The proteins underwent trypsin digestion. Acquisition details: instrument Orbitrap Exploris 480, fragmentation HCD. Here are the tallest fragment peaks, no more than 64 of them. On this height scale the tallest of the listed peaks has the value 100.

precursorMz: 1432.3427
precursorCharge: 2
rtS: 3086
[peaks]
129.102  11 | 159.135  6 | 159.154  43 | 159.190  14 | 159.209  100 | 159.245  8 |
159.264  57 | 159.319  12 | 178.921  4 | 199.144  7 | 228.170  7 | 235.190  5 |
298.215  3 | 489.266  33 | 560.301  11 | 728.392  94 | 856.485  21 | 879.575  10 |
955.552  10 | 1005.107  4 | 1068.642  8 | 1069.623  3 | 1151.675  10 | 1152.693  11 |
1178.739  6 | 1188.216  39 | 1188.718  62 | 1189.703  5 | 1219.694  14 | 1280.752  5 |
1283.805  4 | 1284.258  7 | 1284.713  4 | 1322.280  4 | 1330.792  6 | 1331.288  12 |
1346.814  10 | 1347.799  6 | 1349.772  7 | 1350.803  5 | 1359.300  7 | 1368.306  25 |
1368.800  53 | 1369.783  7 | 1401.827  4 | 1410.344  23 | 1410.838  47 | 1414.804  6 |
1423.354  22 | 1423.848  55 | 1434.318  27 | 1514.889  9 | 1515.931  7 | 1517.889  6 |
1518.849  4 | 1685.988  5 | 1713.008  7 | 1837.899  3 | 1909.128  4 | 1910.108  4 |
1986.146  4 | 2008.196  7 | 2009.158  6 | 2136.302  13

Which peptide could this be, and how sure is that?
VVVKPVTRPTTPAPAPTPVVKPAAPSTGK - high

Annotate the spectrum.
728.392: y8, 1188.718: b24(2+)+i, 1423.848: prec-NH3(2+), 1188.216: b24(2+), 489.266: y5, 1423.354: prec-H2O(2+), 856.485: y9, 1219.694: y25(2+), 2136.302: b21, 1331.288: b27(2+)+i, 129.102: y1-H2O, 560.301: y6, 1152.693: b23(2+), 879.575: b8, 1151.675: y12, 1346.814: b13, 955.552: y10, 1514.889: b15, 1068.642: b21(2+), 1349.772: y14, 2008.196: b20, 1713.008: b17, 1359.300: b28(2+), 228.170: internal-VK, 199.144: b2, 1517.889: y16, 1330.792: b27(2+), 1178.739: b11, 1685.988: y18, 1322.280: b27-NH3(2+), 1909.128: b19, 298.215: b3

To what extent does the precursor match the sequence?
The expected m/z is 1432.3420, making the error +0.5 ppm.